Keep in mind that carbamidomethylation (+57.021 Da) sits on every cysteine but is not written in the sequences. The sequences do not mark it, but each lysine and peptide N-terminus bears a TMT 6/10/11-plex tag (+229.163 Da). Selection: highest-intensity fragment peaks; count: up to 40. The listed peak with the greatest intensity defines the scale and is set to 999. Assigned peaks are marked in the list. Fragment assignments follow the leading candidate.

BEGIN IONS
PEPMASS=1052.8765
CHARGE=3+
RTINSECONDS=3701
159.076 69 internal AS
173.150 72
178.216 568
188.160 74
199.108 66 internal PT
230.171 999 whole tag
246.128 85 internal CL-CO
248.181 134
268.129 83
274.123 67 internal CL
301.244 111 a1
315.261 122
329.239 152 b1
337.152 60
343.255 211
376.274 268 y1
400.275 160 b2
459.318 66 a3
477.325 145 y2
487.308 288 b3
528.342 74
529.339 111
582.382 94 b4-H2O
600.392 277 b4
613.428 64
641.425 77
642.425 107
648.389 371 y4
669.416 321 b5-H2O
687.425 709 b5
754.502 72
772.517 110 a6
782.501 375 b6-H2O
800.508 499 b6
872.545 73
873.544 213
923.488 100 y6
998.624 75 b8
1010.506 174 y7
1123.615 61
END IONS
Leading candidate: VASISLPTSCASAGTQCLISGW(diox)GNTK
Conf.: 85%
Modified residues: dioxidation on W22
Elemental formula: C128[13C]8H224N34[15N]2O45S2
Calculated mass: 3155.5997 Da
Explained intensity: 72%
Measured neutral mass: 3155.608 Da
Stretches of unproven order: P7-T8, S9-I19, G21-W22, G23-N24

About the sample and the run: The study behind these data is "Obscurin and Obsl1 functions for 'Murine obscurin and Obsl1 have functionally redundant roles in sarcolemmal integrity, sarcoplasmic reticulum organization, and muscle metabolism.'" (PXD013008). Biological source: Mus musculus. Recorded for this sample: run type: fraction series; material: soleus muscle. The peptides come from proteins digested with trypsin. Fragmentation by HCD; spectra measured on LTQ Orbitrap Elite.